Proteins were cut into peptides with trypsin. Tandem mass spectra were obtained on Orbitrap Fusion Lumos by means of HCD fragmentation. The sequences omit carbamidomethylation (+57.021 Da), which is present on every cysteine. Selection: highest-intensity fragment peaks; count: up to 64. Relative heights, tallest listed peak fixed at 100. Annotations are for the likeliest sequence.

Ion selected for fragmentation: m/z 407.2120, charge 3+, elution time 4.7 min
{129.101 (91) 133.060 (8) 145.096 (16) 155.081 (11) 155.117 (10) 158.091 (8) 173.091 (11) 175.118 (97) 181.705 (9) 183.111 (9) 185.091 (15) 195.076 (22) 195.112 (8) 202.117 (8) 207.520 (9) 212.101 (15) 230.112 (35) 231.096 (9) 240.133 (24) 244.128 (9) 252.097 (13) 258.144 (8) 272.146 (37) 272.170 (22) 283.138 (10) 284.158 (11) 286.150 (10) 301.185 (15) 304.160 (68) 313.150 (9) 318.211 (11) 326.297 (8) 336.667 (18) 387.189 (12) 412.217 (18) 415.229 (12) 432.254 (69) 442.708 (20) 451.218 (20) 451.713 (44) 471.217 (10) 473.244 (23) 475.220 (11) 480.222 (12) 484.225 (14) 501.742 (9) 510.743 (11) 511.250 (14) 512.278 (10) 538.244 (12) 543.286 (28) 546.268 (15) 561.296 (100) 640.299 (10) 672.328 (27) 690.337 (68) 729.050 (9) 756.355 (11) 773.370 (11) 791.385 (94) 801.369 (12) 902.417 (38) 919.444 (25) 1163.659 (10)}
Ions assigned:
y1 +R	175.118
y2 +E	304.160
y3 +K	432.254
y4 +E	561.296
y5 +E	690.337
y6 +T	791.385
y7 +Q	919.444
y8^2 +T	510.743
y9^2 +A	546.268
b3 +KAT	301.185
y1-NH3	158.091
y2-H2O	286.150
y3-NH3	415.229
y4-H2O	543.286
y4-H2O^2	272.146
y5-H2O	672.328
y5-H2O^2	336.667
y6-H2O	773.370
y6-H2O^2	387.189
y7-NH3	902.417
y7-H2O^2	451.218
y7-NH3^2	451.713
y8-H2O^2	501.742
b2-NH3	183.111
b3-NH3	284.158
b4-NH3	412.217
b5-H2O	512.278
int(AT-CO)	145.096
int(AT-H2O)	155.081
int(AT)	173.091
int(TQ-CO)	202.117
int(TQ-H2O)	212.101
int(TQ)	230.112
int(TE)	231.096
int(EK-H2O)	240.133
int(EK)	258.144
Hits:
- KATQTEEKER	99%
PTMs: none; Chemical formula: C49H86N16O20; Precursor error: -5.1 ppm; Cleavages seen: 9 of 9; Neutral mass: 1218.614 Da